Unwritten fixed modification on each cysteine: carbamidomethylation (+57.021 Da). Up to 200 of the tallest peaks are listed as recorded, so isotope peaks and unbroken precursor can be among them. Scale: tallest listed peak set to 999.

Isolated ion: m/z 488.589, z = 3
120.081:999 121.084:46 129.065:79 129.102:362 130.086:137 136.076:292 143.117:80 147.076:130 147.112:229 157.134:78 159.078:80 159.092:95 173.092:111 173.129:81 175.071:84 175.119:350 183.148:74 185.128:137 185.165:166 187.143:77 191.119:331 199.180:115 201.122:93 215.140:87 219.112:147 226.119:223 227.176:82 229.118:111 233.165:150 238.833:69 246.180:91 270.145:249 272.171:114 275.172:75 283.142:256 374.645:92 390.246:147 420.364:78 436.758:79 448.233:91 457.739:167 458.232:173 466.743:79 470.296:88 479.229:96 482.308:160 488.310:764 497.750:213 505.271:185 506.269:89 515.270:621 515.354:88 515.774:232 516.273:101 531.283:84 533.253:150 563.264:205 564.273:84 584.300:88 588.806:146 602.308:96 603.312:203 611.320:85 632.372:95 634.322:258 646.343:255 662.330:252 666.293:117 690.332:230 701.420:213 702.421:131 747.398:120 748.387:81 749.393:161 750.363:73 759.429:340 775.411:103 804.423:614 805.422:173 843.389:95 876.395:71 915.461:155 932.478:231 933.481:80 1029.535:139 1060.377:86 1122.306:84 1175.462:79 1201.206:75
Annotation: 120.081 = Imm-F; 121.084 = Imm-F isotope; 147.076 = a(2)+; 175.071 = b(2)+; 175.119 = y(1)+; 270.145 = b(3)-H2O+; 283.142 = internal PQG; 390.246 = y(3)+; 457.739 = y(8)-H2O++; 458.232 = y(8)-NH3++; 466.743 = y(8)++; 505.271 = y(4)+; 506.269 = y(9)-H2O++; 515.270 = y(9)++; 515.774 = y(9)++ isotope; 516.273 = y(9)++ 2nd isotope; 588.806 = y(10)++; 634.322 = y(5)+; 747.398 = y(6)+; 804.423 = y(7)+; 805.422 = y(7)+ isotope; 915.461 = y(8)-NH3+; 932.478 = y(8)+; 933.481 = y(8)+ isotope; 1029.535 = y(9)+
Likeliest peptide: SSLFPQGLEDSKR
Match confidence: 99%
Mods: none
Formula: C63H102N18O22
Calculated monoisotopic mass: 1462.7416 Da
Intensity explained: 39%
Bonds covered: 10 of 12
Source protein: Glutamate receptor ionotropic, NMDA 2A (Grin2a, P35436)
Location: 1341-1353
Species: Mus musculus
Residues the ladder does not order: S11-K12

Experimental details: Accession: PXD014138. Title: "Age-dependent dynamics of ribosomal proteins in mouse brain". Species: Mus musculus. Sample conditions: strain: CD-1 IGS. Digested with trypsin. For these measurements the instrument was Orbitrap Fusion.